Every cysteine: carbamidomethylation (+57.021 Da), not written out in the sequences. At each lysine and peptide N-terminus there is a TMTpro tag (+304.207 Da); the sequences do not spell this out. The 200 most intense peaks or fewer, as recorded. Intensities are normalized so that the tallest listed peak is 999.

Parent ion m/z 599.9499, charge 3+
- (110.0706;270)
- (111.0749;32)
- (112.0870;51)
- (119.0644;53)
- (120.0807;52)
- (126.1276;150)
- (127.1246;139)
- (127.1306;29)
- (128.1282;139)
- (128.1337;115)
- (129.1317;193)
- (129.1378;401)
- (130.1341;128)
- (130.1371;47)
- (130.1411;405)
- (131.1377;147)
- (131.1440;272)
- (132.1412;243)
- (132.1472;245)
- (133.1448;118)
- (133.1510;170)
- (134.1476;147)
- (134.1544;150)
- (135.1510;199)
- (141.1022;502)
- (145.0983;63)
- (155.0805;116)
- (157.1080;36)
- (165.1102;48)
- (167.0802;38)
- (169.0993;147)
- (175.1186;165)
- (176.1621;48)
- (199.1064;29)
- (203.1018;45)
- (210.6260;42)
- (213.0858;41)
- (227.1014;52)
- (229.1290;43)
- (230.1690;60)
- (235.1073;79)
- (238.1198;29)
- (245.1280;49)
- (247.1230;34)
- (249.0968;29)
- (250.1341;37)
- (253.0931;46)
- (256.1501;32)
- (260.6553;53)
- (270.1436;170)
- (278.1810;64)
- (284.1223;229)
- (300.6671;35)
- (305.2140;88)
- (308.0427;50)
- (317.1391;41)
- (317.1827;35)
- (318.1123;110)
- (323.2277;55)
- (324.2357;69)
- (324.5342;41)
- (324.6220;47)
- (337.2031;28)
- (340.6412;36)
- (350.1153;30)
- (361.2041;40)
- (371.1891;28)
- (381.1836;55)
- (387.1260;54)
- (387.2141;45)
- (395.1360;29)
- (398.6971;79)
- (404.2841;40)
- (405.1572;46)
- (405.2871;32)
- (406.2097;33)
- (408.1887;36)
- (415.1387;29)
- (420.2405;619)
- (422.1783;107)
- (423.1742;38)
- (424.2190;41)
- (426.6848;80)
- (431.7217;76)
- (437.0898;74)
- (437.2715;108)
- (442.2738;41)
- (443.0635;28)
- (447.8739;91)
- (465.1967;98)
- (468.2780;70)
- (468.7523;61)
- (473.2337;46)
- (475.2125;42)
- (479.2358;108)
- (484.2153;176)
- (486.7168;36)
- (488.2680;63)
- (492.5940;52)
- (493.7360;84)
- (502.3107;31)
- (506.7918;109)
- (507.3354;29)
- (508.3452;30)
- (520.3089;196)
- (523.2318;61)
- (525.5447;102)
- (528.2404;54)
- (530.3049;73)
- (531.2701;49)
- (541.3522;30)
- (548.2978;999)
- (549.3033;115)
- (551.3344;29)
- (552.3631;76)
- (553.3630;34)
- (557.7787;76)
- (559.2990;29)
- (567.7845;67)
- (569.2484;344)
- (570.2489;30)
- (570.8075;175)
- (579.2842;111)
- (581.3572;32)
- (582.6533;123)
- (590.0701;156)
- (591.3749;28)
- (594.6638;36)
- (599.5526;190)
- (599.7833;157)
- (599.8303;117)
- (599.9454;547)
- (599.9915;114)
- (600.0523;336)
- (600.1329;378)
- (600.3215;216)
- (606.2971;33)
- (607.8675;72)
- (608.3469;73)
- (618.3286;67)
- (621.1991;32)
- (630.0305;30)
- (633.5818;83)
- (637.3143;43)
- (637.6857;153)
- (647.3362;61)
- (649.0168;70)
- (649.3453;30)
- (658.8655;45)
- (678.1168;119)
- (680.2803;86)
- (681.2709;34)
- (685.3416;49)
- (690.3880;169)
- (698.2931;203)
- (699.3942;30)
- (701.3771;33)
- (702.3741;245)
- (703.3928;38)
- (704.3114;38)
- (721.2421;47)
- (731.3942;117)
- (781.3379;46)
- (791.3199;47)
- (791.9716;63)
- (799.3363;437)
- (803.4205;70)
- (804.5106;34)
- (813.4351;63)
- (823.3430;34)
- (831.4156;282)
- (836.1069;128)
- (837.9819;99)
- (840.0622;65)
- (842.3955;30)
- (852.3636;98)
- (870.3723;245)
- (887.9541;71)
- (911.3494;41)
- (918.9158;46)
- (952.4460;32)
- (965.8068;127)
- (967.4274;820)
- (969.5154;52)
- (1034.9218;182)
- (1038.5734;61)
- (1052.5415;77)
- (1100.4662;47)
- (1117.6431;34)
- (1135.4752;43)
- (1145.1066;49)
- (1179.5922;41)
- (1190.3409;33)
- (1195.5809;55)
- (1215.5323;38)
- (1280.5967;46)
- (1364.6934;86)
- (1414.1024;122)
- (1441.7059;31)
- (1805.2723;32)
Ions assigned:
  548.2978 b2
  967.4274 y8
  420.2405 b1
  599.9454 p(3+)
  799.3363 y6
  130.1411 tag reporter
  129.1378 tag reporter
  569.2484 y4
  831.4156 b5
  131.1440 tag reporter
  870.3723 y7
  132.1472 tag reporter
  702.3741 b4
  132.1412 tag reporter
  284.1223 int PGE
  698.2931 y5
  135.1510 tag reporter
  520.3089 a2
  129.1317 tag reporter
  484.2153 y8(2+)
  270.1436 int PAT
  133.1510 tag reporter
  175.1186 y1
  134.1544 tag reporter
  126.1276 tag reporter
  134.1476 tag reporter
  131.1377 tag reporter
  127.1246 tag reporter
  128.1282 tag reporter
  130.1341 tag reporter
  133.1448 tag reporter
  155.0805 int PG
  549.3033 b2+i
  128.1337 tag reporter
  422.1783 y3
  465.1967 int TEFS
  852.3636 y7-H2O
  305.2140 cleaved tag
  680.2803 y5-H2O
  426.6848 y7-H2O(2+)
  235.1073 int FS
  803.4205 a5
  120.0807 F immonium
  227.1014 int EP
  112.0870 R-NH3 immonium
  685.3416 b4-NH3
  531.2701 b2-NH3
  130.1371 tag reporter
  405.1572 y3-NH3
  1135.4752 y10-H2O
  475.2125 y8-H2O(2+)
  317.1391 y2-H2O
  340.6412 y5-H2O(2+)
  157.1080 y1-H2O
  681.2709 y5-NH3
  570.2489 y4+i
  199.1064 int EP-CO
  395.1360 int FSC
  127.1306 tag reporter
Assignment: DQPGEPATEFSCR - 0.99
Formula: C69[13C]7H117N19[15N]2O27S | Theoretical neutral mass: 1796.8324 Da | Matched intensity: 51% | Bonds covered: 10 of 12 | Organism: Homo sapiens | Measured neutral mass: 1796.828 Da

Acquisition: This sample is of Homo sapiens origin. Post-mortem spinal cord tissue from C9orf72 ALS patients treated with the antisense oligonucleotide BIIB078, untreated C9orf72 ALS cases and controls was profiled by global proteomics to assess target engagement and proteome changes. Samples were TMT-multiplexed in two batches, each fractionated offline by high-pH reversed-phase chromatography. Conditions of this sample: run type: fraction series; material: spinal cord tissue; extract: high-pH reversed-phase peptide fraction; fraction: 28. Digestion of the proteins employed trypsin. These are HCD spectra acquired on Orbitrap Astral.